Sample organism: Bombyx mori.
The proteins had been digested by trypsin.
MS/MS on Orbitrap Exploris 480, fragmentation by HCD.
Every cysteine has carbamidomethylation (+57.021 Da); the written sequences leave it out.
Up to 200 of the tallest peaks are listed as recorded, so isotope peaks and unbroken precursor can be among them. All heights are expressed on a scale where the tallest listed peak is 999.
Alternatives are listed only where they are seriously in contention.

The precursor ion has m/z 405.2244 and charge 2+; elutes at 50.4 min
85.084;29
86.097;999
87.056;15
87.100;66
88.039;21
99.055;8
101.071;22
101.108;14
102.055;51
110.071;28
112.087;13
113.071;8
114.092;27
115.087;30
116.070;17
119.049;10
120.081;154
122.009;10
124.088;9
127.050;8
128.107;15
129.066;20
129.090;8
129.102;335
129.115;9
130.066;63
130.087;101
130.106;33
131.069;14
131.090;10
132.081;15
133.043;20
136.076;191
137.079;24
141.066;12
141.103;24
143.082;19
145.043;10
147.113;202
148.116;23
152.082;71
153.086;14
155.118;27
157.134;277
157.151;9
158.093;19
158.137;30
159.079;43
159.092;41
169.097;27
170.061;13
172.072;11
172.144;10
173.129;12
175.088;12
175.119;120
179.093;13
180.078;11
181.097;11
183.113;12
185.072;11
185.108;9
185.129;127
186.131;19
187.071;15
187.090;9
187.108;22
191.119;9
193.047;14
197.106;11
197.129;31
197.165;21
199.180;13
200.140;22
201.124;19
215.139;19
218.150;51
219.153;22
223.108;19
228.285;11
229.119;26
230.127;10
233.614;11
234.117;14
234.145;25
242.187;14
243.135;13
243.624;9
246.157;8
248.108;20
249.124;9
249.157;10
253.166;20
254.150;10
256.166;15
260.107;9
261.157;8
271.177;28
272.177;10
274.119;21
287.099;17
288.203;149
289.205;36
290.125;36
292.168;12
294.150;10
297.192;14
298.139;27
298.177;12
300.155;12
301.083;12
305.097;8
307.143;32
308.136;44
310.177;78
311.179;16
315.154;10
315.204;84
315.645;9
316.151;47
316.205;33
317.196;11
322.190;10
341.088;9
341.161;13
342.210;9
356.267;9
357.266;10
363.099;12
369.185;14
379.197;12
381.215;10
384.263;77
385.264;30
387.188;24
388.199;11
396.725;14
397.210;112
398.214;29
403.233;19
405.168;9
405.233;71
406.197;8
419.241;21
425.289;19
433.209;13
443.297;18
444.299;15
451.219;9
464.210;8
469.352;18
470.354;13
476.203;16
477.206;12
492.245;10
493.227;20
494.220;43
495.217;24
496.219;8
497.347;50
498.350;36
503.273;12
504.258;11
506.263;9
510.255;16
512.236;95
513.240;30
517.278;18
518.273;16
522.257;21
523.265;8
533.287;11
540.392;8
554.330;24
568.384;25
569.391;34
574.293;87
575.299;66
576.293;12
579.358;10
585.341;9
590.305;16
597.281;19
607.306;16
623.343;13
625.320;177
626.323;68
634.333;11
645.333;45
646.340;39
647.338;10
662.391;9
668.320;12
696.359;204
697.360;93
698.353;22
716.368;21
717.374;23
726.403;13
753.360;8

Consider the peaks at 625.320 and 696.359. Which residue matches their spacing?
Taking the difference yields 71.039, in agreement with alanine (A), residue mass 71.037.

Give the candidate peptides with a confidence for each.
#1 LALDSYK, probability 99%

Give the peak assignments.
147.113 -> y1+ +K; 310.177 -> y2+ +Y; 397.210 -> y3+ +S; 512.236 -> y4+ +D; 625.320 -> y5+ +L; 696.359 -> y6+ +A; 185.129 -> b2+ +LA; 129.102 -> y1-H2O+; 130.087 -> y1-NH3+; 292.168 -> y2-H2O+; 379.197 -> y3-H2O+; 494.220 -> y4-H2O+; 248.108 -> y4-NH3++; 607.306 -> y5-H2O+; 157.134 -> a2+; 201.124 -> LD-CO internal; 229.119 -> LD internal; 298.139 -> LDS-H2O internal; 300.155 -> ALD internal; 316.151 -> LDS internal; 387.188 -> ALDS internal; 86.097 -> imm. L/I; 88.039 -> imm. D; 101.108 -> imm. K; 136.076 -> imm. Y; 87.100 -> imm. L/I 13C; 131.090 -> y1-NH3+ 13C; 137.079 -> imm. Y 13C; 148.116 -> y1+ 13C; 158.137 -> a2+ 13C; 186.131 -> b2+ 13C; 311.179 -> y2+ 13C; 398.214 -> y3+ 13C; 513.240 -> y4+ 13C; 626.323 -> y5+ 13C; 697.360 -> y6+ 13C
Another precursor seems to contribute: KAALLAAGNDLR/3 at m/z 404.91, with 175.119 -> y1+; 200.140 -> b2+; 271.177 -> b3+; 288.203 -> y2+; 384.263 -> b4+; 403.233 -> y3+; 497.347 -> b5+; 517.278 -> y4+; 568.384 -> b6+; 574.293 -> y5+; 645.333 -> y6+; 716.368 -> y7+